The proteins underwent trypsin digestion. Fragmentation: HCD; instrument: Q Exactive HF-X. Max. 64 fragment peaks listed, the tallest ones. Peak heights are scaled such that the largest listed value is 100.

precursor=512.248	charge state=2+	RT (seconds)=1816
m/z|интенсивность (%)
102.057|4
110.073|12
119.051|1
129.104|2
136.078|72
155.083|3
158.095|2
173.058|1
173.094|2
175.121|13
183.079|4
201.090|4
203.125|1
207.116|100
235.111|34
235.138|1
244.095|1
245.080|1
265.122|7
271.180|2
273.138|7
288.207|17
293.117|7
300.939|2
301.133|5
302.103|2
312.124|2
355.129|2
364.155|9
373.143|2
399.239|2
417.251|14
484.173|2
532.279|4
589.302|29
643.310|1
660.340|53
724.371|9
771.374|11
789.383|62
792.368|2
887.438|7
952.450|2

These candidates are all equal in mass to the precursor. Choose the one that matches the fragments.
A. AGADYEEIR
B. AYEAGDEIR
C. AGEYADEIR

The peptide is AYEAGDEIR (B). Number of matched b and y ions: 4 for A, 10 for B and 5 for C.

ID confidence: confident, 99%
Assignments: 102.057 immonium E, 136.078 immonium Y, 158.095 y1-NH3, 173.058 internal-GD, 173.094 internal-EA-CO, 175.121 y1, 183.079 internal-EA-H2O, 201.090 internal-EA, 207.116 a2, 235.111 b2, 244.095 internal-AGD, 245.080 internal-DE, 265.122 internal-YE-CO, 271.180 y2-NH3, 288.207 y2, 293.117 internal-YE, 302.103 internal-GDE, 364.155 b3, 373.143 internal-EAGD, 399.239 y3-H2O, 417.251 y3, 532.279 y4, 589.302 y5, 643.310 y6-NH3, 660.340 y6, 771.374 y7-H2O, 789.383 y7, 952.450 y8